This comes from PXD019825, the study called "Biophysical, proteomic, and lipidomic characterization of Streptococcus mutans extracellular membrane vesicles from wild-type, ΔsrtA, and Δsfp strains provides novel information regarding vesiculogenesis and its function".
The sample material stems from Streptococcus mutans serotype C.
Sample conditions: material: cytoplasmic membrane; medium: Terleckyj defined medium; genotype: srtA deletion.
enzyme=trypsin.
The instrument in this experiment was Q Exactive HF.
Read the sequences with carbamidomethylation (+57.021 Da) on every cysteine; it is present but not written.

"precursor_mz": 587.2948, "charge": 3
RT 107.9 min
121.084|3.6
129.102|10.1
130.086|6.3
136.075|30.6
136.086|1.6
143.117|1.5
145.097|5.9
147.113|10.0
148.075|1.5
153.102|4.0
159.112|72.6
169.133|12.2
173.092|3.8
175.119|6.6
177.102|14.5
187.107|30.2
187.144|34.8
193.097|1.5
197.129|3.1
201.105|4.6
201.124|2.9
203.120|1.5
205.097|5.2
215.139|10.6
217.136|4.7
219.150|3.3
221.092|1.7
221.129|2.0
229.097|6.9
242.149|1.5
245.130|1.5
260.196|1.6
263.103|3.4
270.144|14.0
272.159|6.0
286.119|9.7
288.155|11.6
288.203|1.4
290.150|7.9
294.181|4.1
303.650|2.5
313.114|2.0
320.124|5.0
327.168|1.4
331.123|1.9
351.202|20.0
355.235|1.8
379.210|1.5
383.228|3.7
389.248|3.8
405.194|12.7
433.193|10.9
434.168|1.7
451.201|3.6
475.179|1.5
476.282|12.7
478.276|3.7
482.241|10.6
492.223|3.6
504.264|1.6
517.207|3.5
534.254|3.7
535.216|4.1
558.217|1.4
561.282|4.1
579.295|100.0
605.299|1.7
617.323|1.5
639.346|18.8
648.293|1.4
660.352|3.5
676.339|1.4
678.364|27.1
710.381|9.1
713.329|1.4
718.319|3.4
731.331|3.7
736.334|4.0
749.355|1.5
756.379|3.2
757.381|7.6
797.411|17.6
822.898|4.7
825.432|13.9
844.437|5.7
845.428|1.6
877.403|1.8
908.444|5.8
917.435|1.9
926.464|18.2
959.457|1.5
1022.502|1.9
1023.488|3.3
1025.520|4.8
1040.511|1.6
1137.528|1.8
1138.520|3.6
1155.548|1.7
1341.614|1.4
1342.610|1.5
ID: SVTIGFDNTFVPMGFK
Confidence in the match: confident, 99%
Lower-ranked matches: nothing close
Mods: none; Molecular formula: C82H122N18O23S; Monoisotopic mass: 1758.8651 Da; Precursor error: -1.4 ppm; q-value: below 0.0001; Stretches of unproven order: S1-V2, I4-F6, N8-T9
Annotated peaks:
129.102 y1-H2O
130.086 y1-NH3
147.113 y1
159.112 a2
169.133 int(VP-CO)
177.102 int(GF-CO)
187.107 b2
187.144 int(TI-CO)
197.129 int(VP)
201.124 int(VT)
205.097 int(GF)
215.139 int(TI)
263.103 int(FD)
270.144 b3-H2O
272.159 int(TIG)
286.119 int(PMG)
288.155 b3
290.150 y5^2+
294.181 y2
313.114 int(DNT-H2O)
320.124 int(GFD)
331.123 int(DNT)
351.202 y3
383.228 b4-H2O
434.168 int(GFDN)
482.241 y4
579.295 y5
678.364 y6
825.432 y7
917.435 b9-H2O
1022.502 y9-H2O
1023.488 y9-NH3
1040.511 y9
1137.528 y10-H2O
1138.520 y10-NH3
1155.548 y10
1342.610 y12-NH3
Probable co-eluting peptide: TALGDFMVESAYSTLR, 3+, precursor 587.62. Ions: b2 173.092, y1 175.119, y2 288.203, y3 389.248, y4 476.282, y5 639.346, y6 710.381, b7 736.334, y7 797.411, y9 1025.520